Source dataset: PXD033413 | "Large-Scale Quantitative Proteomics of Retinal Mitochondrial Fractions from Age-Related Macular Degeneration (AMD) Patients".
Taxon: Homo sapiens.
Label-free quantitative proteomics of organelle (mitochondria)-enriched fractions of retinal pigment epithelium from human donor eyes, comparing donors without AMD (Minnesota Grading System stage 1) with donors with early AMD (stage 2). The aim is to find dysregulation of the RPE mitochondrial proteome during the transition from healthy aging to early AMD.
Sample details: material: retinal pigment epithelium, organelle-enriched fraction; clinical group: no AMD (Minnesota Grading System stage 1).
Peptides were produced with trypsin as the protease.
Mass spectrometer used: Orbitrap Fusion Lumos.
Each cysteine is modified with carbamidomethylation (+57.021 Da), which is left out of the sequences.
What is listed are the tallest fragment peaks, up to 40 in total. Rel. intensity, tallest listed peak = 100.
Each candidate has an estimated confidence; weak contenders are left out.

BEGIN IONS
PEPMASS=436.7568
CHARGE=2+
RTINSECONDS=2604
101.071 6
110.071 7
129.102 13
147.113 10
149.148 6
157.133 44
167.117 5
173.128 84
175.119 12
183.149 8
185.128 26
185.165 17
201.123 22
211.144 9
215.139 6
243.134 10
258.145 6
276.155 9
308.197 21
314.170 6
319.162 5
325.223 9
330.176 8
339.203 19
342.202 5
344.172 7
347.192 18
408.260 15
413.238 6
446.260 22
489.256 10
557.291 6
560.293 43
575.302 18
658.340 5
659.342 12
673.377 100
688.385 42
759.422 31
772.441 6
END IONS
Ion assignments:
- 147.113: y1
- 276.155: y2
- 347.192: y3
- 446.260: y4
- 575.302: y5
- 688.385: y6
- 759.422: y7
- 185.128: b2
- 129.102: y1-H2O
- 258.145: y2-H2O
- 557.291: y5-H2O
- 167.117: b2-H2O
- 157.133: a2
- 314.170: ALE internal
- 342.202: LEV internal
- 413.238: ALEV internal
Proposed sequence: LALEVAEK
How sure: 0.99
Modifications: none; Precursor error: -2.8 ppm; Matched intensity: 37%; Cleavages seen: 7 of 7; Source protein: Trafficking protein particle complex subunit 4 (TRAPPC4, Q9Y296); Location: 204-211; Residues the ladder does not order: none
Likely co-fragmented peptide: TVIAQWR (2+), giving y1 175.119, b2 201.123, y3 489.256, y4 560.293, y5 673.377, y6 772.441